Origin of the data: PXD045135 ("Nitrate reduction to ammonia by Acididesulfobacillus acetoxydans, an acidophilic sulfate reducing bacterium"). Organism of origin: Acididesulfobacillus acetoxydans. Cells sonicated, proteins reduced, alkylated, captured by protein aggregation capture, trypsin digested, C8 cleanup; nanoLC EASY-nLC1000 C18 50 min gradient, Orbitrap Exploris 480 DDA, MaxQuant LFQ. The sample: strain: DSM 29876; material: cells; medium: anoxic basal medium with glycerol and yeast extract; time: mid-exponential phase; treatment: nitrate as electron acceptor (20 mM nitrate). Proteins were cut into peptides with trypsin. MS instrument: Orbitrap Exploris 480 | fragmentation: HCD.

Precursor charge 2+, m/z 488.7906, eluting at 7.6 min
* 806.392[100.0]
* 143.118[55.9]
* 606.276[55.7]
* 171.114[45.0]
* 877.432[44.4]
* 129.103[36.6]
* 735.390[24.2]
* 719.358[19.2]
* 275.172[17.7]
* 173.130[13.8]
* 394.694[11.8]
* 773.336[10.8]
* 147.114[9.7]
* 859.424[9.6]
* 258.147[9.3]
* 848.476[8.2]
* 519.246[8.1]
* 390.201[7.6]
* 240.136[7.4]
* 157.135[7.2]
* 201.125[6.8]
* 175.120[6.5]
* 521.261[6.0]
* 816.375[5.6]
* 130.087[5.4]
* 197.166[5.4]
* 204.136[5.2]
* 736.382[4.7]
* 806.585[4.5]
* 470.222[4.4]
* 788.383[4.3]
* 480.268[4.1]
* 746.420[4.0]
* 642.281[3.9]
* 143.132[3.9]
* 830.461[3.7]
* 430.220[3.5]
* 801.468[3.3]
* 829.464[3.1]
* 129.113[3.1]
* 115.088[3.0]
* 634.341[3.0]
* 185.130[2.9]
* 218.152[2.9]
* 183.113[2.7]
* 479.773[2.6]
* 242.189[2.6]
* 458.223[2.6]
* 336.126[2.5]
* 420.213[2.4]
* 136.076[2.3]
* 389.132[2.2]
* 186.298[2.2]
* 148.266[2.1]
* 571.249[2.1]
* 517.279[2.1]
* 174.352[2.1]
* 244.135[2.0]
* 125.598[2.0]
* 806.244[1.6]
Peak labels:
- y1 +K, 147.11
- y2 +G, 204.14
- y4 +SE, 420.21
- y5 +T, 521.26
- y6 +L, 634.34
- y7 +T, 735.39
- y8 +I, 848.48
- b2 +KI, 242.19
- b8, 830.46
- y1-H2O, 129.10
- y1-NH3, 130.09
- parent-NH3^2, 480.27
Plausible peptides:
1. KITLTSEGK | 90%
Mods: none
Calculated mass: 975.5601 Da
Share of listed intensity explained: 17%
Backbone bonds with an ion: 7 of 8
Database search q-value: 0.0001
From protein: LysR substrate binding domain protein (DEACI_3326, A0A8S0XZX9)
Taxon: Acididesulfobacillus acetoxydans
Precursor neutral mass: 975.567 Da
Order not shown by the fragments: S6-E7
Probable co-eluting peptide: VASLSEDGAK, charge 2, m/z 488.75; its peaks: b2 171.11, y2 218.15, b3 258.15, y3 275.17, y4 390.20, y5 519.25, y6 606.28, y7 719.36, y8 806.39, y9 877.43